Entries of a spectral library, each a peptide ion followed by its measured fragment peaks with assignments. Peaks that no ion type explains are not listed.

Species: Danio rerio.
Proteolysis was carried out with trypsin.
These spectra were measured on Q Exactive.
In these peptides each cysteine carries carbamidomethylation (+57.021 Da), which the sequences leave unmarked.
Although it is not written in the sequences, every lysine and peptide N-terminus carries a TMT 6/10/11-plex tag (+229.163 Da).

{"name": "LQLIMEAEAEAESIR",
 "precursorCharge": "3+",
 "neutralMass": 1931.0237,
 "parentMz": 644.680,
 "Mz": [102.056,104.054,173.093,175.120,201.087,230.171,261.091,272.125,315.262,343.256,375.236,471.315,556.405,575.314,584.398,669.489,697.483,704.360,775.396,828.522,904.438,957.566,975.476],
 "i": [15,19,14,19,28,15,17,7,12,23,14,75,15,27,100,8,77,21,36,25,14,14,7],
 "annotation": ["E immonium","M immonium","internal-EA-CO","y1","internal-EA","tag ion","internal-ME","internal-AEA","a1","b1","y3","b2","a3","y5","b3","a4","b4","y6","y7","b5","y8","b6","y9"]}
Est. probability: 99%

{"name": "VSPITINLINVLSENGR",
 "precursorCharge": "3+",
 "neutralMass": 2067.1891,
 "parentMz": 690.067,
 "Mz": [175.119,186.124,200.140,214.119,228.135,230.171,232.141,329.156,329.239,346.184,398.261,416.271,562.259,598.415,626.408,675.343,699.460,709.445,727.454,774.410,840.541,888.452,954.586,1001.537],
 "i": [10,11,19,9,28,11,26,7,22,23,8,51,23,11,74,35,18,60,100,9,8,54,50,29],
 "annotation": ["y1","internal-NV-CO","internal-IN-CO","internal-NV","internal-IN","tag ion","y2","y3-NH3","b1","y3","b2-H2O","b2","y5","a4","b4","y6","a5","b5-H2O","b5","y7","b6","y8","b7","y9"]}
Est. probability: 99%

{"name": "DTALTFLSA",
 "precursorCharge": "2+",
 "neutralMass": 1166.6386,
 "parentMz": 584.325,
 "Mz": [120.081,177.088,230.171,446.246,517.284,602.374,630.367,713.406,731.413],
 "i": [100,16,13,16,42,12,51,89,64],
 "annotation": ["F immonium","y2","tag ion","b2","b3","a4","b4","b5-H2O","b5"]}
Est. probability: 99%